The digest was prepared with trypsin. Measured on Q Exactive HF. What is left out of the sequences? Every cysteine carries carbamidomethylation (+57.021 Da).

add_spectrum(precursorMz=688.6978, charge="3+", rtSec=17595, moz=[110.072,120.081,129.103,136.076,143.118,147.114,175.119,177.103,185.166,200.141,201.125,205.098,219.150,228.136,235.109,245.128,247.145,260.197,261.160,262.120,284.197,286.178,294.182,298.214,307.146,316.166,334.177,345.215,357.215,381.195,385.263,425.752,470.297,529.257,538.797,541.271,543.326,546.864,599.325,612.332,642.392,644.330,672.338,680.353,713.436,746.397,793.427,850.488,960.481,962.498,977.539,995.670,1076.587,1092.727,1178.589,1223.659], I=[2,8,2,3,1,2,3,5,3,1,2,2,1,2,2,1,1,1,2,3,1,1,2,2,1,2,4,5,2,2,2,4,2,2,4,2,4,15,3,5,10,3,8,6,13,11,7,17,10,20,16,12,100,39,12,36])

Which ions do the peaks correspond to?
y1 = 175.12, y3 = 385.26, y5 = 543.33, y6 = 642.39, y7 = 713.44, y7++ = 357.22, y8 = 850.49, y8++ = 425.75, y10 = 1076.59, y10++ = 538.80, y11 = 1223.66, y11++ = 612.33, b2 = 205.10, b3 = 262.12, y4-NH3++ = 228.14, y9-NH3 = 962.50, a2 = 177.10, internal SL = 201.13, internal FV-CO = 219.15, internal SF = 235.11, internal FP = 245.13, internal FV = 247.15, internal FVS-H2O = 316.17, internal FVS = 334.18, immonium H = 110.07, immonium F = 120.08

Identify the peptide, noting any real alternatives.
GFGFVSFVFPEHAVASLPR
Assignment confidence: confident, 99%

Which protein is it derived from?
RNA recognition motif-containing protein (BN1205_010075, V4Z6W5, Toxoplasma gondii), residues 518 to 536.